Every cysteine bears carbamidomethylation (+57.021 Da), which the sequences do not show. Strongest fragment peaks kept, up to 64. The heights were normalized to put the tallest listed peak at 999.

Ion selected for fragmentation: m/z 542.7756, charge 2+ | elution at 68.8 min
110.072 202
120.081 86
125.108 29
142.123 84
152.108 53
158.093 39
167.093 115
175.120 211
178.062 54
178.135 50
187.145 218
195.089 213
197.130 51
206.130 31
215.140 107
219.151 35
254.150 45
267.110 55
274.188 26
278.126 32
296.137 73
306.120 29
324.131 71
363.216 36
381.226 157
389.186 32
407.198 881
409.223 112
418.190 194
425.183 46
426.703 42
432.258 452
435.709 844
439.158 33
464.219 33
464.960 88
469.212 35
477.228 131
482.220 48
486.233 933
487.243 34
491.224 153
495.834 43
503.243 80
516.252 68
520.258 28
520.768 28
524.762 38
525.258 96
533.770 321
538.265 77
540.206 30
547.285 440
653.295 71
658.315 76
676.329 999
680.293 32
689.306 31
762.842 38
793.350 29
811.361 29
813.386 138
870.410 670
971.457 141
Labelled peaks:
175.12 → y1+
274.19 → y2+
432.26 → y4+
547.29 → y5+
676.33 → y6+
813.39 → y7+
407.20 → y7++
870.41 → y8+
435.71 → y8++
971.46 → y9+
486.23 → y9++
215.14 → b2+
409.22 → b4+
538.27 → b5+
653.30 → b6+
811.36 → b8+
158.09 → y1-NH3+
658.32 → y6-H2O+
426.70 → y8-H2O++
477.23 → y9-H2O++
197.13 → b2-H2O+
254.15 → b3-H2O+
520.26 → b5-H2O+
793.35 → b8-H2O+
187.15 → a2+
381.23 → a4+
533.77 → precursor-H2O++
167.09 → int(GH-CO)
195.09 → int(GH)
267.11 → int(HE)
278.13 → int(TGH-H2O)
296.14 → int(TGH)
306.12 → int(GHE-H2O)
324.13 → int(GHE)
425.18 → int(TGHE)
439.16 → int(GHED)
110.07 → immonium H
Sequence: LTGHEDGTVR
Confidence: 99%
Mass error: +5.3 ppm
Explained intensity: 84%
Cleavages seen: 8 of 9
Observed mass: 1083.537 Da
Stretches of unproven order: G7-T8

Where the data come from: This one is from Homo sapiens. Fragmentation | HCD.